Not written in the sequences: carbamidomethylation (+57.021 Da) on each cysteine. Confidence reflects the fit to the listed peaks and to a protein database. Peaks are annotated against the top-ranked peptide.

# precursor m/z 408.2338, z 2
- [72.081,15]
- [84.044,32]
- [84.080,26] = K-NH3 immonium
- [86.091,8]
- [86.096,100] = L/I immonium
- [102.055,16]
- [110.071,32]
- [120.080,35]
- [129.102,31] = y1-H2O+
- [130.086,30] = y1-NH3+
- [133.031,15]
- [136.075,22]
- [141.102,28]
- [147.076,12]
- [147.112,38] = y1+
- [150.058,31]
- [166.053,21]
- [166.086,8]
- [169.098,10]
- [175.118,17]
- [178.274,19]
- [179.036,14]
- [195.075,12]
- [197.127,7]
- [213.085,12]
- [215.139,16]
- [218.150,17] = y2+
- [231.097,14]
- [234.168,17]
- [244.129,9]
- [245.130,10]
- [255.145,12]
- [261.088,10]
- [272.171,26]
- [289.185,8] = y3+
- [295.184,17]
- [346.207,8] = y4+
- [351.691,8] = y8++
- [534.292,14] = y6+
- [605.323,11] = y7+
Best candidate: IPASTGAAK
Confidence in the match: 99%
Chemical formula: C35H62N10O12 | Theoretical neutral mass: 814.4549 Da | Precursor error: -2.2 ppm | Observed mass: 814.453 Da | Cleavage: one end was not made by the enzyme | Residues the ladder does not order: S4-T5

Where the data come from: The biological source of the sample is Homo sapiens. The sample: material: conditioned medium; strain: follower subpopulation. Peptides were generated by digestion with trypsin. Setup: Thermo Orbitrap Fusion Lumos Tribrid, HCD.